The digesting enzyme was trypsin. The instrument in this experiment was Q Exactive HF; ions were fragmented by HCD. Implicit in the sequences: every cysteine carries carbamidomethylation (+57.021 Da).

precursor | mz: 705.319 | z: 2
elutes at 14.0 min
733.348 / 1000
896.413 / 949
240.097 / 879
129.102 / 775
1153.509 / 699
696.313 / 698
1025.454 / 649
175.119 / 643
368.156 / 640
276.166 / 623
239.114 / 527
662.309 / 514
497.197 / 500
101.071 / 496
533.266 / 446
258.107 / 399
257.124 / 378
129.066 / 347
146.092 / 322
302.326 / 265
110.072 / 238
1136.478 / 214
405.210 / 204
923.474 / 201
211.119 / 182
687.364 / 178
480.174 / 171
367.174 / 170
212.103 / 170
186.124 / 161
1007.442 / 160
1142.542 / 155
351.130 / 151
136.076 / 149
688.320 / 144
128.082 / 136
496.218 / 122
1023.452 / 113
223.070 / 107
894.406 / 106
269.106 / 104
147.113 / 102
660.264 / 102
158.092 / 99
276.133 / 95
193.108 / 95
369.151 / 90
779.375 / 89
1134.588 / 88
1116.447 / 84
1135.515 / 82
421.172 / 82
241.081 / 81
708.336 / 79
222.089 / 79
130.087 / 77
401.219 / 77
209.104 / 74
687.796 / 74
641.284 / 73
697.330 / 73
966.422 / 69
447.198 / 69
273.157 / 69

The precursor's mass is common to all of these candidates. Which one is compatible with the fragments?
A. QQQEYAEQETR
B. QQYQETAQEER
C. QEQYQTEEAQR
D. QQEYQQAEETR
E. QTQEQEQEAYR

Answer: A (QQQEYAEQETR). Totals of matched b and y ions: 12 for A, 6 for B, 5 for C, 8 for D and 2 for E.

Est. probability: 0.99
Annotation:
ion	m/z
a1	101.071
Y immonium	136.076
y1-NH3	158.092
y1	175.119
b2-H2O	239.114
b2-NH3	240.097
b2	257.124
int(QE)	258.107
y2	276.166
y6++	367.174
b3-NH3	368.156
y3	405.210
int(QEY)	421.172
b4-H2O	496.218
b4-NH3	497.197
y4	533.266
y10++	641.284
b5-NH3	660.264
y5	662.309
parent-H2O++	696.313
y6	733.348
y7	896.413
y8-H2O	1007.442
y8	1025.454
b9-H2O	1116.447
y9-NH3	1136.478
y9	1153.509